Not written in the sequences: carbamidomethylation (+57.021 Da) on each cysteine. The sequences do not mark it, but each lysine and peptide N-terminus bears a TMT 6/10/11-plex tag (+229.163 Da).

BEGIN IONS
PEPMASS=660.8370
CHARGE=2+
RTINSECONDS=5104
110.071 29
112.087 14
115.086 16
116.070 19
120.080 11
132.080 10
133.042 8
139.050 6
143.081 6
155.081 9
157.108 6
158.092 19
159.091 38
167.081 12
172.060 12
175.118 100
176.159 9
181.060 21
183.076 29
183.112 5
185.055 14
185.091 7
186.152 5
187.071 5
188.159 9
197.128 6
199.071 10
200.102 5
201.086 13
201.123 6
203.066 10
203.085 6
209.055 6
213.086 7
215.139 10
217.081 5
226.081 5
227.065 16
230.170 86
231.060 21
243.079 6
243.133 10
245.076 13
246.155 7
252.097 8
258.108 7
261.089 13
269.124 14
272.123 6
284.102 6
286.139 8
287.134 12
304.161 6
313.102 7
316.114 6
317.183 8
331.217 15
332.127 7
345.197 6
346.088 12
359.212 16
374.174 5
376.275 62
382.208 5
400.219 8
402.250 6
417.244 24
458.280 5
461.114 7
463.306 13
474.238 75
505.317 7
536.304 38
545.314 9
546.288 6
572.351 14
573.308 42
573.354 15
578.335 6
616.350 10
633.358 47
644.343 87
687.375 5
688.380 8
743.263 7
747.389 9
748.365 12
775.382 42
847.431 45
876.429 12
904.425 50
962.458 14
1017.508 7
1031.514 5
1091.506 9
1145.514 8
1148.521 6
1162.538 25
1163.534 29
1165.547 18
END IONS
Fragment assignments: 175.118 (y1 +R), 304.161 (y2 +E), 417.244 (y3 +L), 546.288 (y4 +E), 748.365 (y6 +AM), 847.431 (y7 +V), 962.458 (y8 +D), 359.212 (b1 +E), 474.238 (b2 +D), 573.308 (b3 +V), 644.343 (b4 +A), 775.382 (b5 +M), 904.425 (b6 +E), 1017.508 (b7 +L), 157.108 (y1-H2O), 158.092 (y1-NH3), 287.134 (y2-NH3), 400.219 (y3-NH3), 331.217 (a1), 545.314 (a3), 616.350 (a4), 747.389 (a5), 876.429 (a6), 286.139 (int(DVA)), 332.127 (int(AME)), 374.174 (int(MEL)), 112.087 (imm(R-NH3)), 230.170 (whole tag)
Assignment: EDVAMELER, 0.99
Elemental formula: C52[13C]4H94N13[15N]O20S
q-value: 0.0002
Protein match: Methyl-CpG-binding domain protein 4 (MBD4, O95243)
Position in protein: 37-45
Order not fixed by the main ion series: none

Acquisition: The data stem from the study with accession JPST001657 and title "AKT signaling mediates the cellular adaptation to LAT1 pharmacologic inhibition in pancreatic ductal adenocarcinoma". The biological source of the sample is Homo sapiens. The proteins underwent trypsin digestion. Tandem mass spectra were obtained on Q Exactive.